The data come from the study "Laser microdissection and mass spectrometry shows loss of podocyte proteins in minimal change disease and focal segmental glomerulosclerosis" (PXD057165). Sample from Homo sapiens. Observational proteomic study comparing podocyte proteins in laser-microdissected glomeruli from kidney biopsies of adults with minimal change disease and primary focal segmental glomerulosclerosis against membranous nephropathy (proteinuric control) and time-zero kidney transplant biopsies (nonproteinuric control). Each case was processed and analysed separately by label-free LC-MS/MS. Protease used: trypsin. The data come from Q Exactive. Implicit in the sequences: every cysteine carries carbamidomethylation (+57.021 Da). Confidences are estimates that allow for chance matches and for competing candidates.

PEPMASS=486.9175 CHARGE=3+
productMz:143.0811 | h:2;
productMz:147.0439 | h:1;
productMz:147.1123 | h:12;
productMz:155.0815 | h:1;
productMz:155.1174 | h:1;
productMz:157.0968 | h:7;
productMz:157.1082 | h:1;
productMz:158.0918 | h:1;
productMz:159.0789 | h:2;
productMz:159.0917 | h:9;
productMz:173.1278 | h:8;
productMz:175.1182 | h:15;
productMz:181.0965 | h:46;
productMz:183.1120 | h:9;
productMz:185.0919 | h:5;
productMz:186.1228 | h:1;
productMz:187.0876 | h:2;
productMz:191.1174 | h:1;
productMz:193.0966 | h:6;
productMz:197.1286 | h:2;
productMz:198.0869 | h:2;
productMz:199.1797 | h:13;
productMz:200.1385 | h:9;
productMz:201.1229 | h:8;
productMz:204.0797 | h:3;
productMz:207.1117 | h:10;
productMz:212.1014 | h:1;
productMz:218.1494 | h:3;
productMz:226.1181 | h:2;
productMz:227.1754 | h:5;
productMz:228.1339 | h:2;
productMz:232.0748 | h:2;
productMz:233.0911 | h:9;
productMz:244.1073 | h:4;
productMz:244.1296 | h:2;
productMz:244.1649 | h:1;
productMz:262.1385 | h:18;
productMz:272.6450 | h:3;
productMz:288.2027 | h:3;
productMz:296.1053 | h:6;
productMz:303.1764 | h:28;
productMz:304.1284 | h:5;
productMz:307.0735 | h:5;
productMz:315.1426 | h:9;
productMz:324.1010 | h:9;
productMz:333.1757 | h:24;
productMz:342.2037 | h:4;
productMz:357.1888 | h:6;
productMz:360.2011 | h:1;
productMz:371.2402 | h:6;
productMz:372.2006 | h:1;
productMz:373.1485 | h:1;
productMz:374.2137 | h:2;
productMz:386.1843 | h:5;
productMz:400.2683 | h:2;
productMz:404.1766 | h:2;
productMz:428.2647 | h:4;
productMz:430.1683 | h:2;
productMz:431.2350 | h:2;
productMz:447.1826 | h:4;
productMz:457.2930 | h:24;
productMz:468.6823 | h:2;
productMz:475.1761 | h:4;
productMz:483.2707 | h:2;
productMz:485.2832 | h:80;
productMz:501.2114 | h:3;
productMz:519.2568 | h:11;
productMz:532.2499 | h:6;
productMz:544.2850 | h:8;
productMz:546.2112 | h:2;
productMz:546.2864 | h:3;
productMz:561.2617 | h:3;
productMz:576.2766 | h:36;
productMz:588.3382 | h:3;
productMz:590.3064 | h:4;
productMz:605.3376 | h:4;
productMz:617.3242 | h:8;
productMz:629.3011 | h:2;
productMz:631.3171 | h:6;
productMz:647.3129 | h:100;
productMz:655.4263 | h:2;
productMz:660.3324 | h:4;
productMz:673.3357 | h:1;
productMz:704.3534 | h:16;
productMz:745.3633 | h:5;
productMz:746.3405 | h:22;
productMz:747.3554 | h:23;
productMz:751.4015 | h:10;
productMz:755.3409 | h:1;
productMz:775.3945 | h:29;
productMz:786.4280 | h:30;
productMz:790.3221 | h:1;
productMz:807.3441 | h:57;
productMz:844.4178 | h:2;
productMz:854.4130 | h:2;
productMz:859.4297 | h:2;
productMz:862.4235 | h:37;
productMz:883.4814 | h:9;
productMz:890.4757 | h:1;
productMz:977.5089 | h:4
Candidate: no confident match
Precursor neutral mass: 1457.731 Da